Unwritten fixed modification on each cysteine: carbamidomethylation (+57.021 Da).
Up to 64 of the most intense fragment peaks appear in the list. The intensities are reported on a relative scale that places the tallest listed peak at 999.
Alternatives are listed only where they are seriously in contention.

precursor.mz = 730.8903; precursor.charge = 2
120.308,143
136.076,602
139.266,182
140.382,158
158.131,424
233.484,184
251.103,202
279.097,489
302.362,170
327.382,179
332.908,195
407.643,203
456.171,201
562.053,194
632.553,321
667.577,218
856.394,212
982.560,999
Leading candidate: DYLSPVLADLAQR
Probability correct: 0.60
Lower-ranked matches: none close
Measured neutral mass: 1459.766 Da
Peak annotations:
120.308,143 (?)
136.076,602 (immonium Y)
139.266,182 (?)
140.382,158 (?)
158.131,424 (?)
233.484,184 (?)
251.103,202 (a2)
279.097,489 (b2)
302.362,170 (?)
327.382,179 (?)
332.908,195 (?)
407.643,203 (?)
456.171,201 (?)
562.053,194 (?)
632.553,321 (?)
667.577,218 (?)
856.394,212 (?)
982.560,999 (y9)

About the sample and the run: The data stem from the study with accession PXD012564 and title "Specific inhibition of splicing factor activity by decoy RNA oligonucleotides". The sample was obtained from Homo sapiens. Conditions of this sample: strain: HEK293; material: nuclear extract; extract: biotinylated RNA oligonucleotide pull-down. Digestion of the proteins employed trypsin. Acquisition instrument: Q Exactive. Peaks come from MaxQuant's processed lists, in which most multiply charged fragments are given as 1+.